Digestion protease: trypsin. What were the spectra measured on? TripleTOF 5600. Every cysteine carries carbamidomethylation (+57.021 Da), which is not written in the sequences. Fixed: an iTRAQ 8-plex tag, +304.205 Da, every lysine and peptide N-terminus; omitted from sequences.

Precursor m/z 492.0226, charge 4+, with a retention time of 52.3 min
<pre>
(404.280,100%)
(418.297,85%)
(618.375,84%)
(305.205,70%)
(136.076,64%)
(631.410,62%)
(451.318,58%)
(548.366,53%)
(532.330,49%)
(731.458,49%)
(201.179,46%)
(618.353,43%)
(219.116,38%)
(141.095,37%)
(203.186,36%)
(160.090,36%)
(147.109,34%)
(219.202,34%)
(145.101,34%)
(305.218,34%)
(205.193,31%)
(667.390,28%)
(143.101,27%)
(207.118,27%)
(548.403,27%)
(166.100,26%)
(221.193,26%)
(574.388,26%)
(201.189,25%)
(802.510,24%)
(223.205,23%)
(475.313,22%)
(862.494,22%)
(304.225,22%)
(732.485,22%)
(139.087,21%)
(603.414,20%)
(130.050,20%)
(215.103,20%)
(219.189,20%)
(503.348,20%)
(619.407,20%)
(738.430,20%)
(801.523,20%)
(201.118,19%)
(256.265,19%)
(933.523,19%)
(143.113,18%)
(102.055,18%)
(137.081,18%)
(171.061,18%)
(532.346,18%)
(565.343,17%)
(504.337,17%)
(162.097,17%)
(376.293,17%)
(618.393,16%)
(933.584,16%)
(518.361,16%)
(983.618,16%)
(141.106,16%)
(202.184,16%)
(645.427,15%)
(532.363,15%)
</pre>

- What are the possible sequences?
  VVDLMAYMASKE
Match probability: 0.99

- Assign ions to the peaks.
  m/z 102.055: imm. E
m/z 130.050: y1-H2O
m/z 136.076: imm. Y
m/z 404.280: b1
m/z 503.348: b2
m/z 618.375: b3
m/z 667.390: y3
m/z 731.458: b4
m/z 738.430: y4
m/z 862.494: b5

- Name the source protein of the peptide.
  Glyceraldehyde-3-phosphate dehydrogenase (Gapdh, P16858), residues 322 to 333; it is shared, with other genes numbering 3.

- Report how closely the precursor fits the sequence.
  Calc. m/z 492.0216, error +2.1 ppm.

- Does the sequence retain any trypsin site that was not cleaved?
  Cleavage was missed after K11, for a total of 1.